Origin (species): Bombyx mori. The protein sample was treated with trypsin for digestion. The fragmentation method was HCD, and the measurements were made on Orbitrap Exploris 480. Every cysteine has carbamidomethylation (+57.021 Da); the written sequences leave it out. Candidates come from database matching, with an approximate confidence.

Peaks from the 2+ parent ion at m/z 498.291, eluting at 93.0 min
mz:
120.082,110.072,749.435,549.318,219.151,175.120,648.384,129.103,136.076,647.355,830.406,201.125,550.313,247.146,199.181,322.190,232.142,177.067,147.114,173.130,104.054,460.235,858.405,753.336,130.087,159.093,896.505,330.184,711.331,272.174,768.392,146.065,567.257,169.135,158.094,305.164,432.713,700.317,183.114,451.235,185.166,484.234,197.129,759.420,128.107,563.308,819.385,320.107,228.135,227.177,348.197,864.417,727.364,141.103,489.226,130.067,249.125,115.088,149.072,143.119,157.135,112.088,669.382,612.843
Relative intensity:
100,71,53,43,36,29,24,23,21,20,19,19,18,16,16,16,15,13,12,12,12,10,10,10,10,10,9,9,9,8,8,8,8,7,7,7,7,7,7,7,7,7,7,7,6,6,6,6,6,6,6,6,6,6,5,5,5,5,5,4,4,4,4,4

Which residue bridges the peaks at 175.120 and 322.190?
Spacing 147.070 -> phenylalanine (F), residue mass 147.068.

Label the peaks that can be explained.
mz,ion
112.088,immonium R-17
120.082,immonium F
158.094,y1-17
173.130,int. TV-28
175.120,y1
183.114,int. TV-18
201.125,int. TV
219.151,a2
228.135,int. VGA
247.146,b2
249.125,int. FT
305.164,y2-17
322.190,y2
330.184,b3-18
348.197,b3
549.318,y5
648.384,y6
749.435,y7
896.505,y8

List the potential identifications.
VFTVGAVFR 0.99

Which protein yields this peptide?
Aspartate--tRNA ligase, cytoplasmic (A0A8R2M3E1), residues 297 to 305.

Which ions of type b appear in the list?
b2 and b3.

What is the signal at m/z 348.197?
For m/z 348.197, the assignment is b3: the first 3 residues (VFT), charge 1+.